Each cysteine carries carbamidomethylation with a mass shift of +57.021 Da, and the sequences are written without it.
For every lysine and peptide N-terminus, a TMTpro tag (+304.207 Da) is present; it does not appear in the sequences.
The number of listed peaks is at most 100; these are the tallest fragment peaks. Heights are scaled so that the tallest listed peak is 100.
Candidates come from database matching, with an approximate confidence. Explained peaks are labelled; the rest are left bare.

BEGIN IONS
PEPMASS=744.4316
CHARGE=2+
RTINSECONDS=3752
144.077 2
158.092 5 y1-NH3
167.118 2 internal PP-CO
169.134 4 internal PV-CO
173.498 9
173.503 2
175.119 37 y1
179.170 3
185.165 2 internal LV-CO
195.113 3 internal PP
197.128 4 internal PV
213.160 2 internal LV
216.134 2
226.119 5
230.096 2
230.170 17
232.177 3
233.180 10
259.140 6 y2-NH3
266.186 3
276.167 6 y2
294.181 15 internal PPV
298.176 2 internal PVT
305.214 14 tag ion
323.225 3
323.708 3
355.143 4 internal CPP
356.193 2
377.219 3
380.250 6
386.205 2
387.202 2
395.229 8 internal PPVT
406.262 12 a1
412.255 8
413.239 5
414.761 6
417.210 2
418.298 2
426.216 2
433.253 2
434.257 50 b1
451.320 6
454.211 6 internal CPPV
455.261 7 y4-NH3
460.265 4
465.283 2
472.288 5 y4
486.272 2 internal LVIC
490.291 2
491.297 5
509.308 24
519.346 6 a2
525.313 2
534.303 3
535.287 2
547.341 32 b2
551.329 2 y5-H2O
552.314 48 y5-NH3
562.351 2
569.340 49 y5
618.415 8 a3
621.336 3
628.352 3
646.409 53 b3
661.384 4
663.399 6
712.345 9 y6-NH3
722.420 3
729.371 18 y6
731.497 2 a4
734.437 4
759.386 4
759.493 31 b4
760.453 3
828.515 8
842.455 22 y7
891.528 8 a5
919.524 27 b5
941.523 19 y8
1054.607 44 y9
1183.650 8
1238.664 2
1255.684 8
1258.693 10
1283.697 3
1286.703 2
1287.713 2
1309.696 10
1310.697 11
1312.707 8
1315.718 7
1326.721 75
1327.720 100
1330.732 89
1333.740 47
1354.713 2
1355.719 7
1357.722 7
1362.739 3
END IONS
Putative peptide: ELVICPPVTR - very high, 99%
Formula: C60[13C]7H115N15[15N]2O18S; Error: -1.1 ppm; Share of listed intensity explained: 49%; Backbone bonds with an ion: 8 of 9; Protein match: WD repeat-containing protein 7 (Wdr7, Q9ERH3); Protein positions: 322-331; Species: Rattus norvegicus; Measured neutral mass: 1486.849 Da; Stretches of unproven order: P7-V8

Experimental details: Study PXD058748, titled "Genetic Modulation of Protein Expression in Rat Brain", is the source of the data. Derived from Rattus norvegicus. Experimental condition: material: whole brain. Digestion: trypsin. How were the spectra acquired? On Orbitrap Fusion, using HCD.